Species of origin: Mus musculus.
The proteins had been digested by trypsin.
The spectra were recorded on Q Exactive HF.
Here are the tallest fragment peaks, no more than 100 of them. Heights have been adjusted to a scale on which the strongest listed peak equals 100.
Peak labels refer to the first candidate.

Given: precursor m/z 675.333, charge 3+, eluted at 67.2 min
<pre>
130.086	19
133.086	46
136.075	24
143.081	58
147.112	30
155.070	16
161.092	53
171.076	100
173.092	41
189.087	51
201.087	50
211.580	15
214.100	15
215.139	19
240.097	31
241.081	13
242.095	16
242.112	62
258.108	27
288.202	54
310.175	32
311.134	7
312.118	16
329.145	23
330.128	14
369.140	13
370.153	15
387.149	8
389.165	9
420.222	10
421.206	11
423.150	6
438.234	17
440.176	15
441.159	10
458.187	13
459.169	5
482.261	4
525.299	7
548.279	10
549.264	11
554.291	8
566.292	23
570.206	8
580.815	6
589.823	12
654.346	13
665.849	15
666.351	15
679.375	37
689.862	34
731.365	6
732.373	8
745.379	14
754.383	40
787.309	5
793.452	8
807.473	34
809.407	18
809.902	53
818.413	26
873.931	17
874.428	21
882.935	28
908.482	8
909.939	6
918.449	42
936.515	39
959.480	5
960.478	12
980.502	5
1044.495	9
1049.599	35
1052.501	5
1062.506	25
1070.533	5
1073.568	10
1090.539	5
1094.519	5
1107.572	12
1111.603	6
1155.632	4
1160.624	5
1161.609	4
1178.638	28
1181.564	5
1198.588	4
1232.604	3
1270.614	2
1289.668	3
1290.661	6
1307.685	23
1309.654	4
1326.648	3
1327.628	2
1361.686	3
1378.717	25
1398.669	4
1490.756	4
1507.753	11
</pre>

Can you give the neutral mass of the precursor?
Taking the proton mass 1.00728 off the m/z and then multiplying by 3 gives 2022.977 Da.

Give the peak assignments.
{"y1": 147.112, "y2": 310.175, "y3": 438.234, "y4": 566.292, "y5": 679.375, "y6": 807.473, "y7": 936.515, "y8": 1049.599, "y8²⁺": 525.299, "y9": 1178.638, "y9²⁺": 589.823, "y10": 1307.685, "y10²⁺": 654.346, "y11": 1378.717, "y11²⁺": 689.862, "y12": 1507.753, "y12²⁺": 754.383, "y13²⁺": 818.413, "y14²⁺": 882.935, "y15²⁺": 918.449, "b2": 189.087, "b4": 389.165, "y1-NH3": 130.086, "y3-H2O": 420.222, "y3-NH3": 421.206, "y4-H2O": 548.279, "y4-NH3": 549.264, "y9-H2O": 1160.624, "y9-NH3": 1161.609, "y9-H2O²⁺": 580.815, "y10-H2O": 1289.668, "y10-NH3": 1290.661, "y11-NH3": 1361.686, "y12-H2O²⁺": 745.379, "y13-H2O²⁺": 809.407, "y13-NH3²⁺": 809.902, "y14-H2O²⁺": 873.931, "y14-NH3²⁺": 874.428, "y15-NH3²⁺": 909.939, "b2-H2O": 171.076, "b3-H2O": 242.112, "a2": 161.092, "TA internal": 173.092, "AE internal": 201.087, "EQ-H2O internal": 240.097, "EQ internal": 258.108, "AEQ-H2O internal": 311.134, "EAE-H2O internal": 312.118, "AEQ internal": 329.145, "EAE internal": 330.128, "EQE-H2O internal": 369.140, "EQE internal": 387.149, "AEQE internal": 458.187, "EAEE internal": 459.169, "immonium Y": 136.075}

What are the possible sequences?
1) STAEQEAEELEKLQQYK (99%)

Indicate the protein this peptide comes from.
Targeting protein for Xklp2 (Tpx2, A2APB8), residues 385 to 401.

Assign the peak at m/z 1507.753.
The m/z 1507.753 peak is y12, meaning the last 12 residues (EAEELEKLQQYK), charge 1+.

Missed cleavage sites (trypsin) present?
Yes, 1; the enzyme did not cut after K12.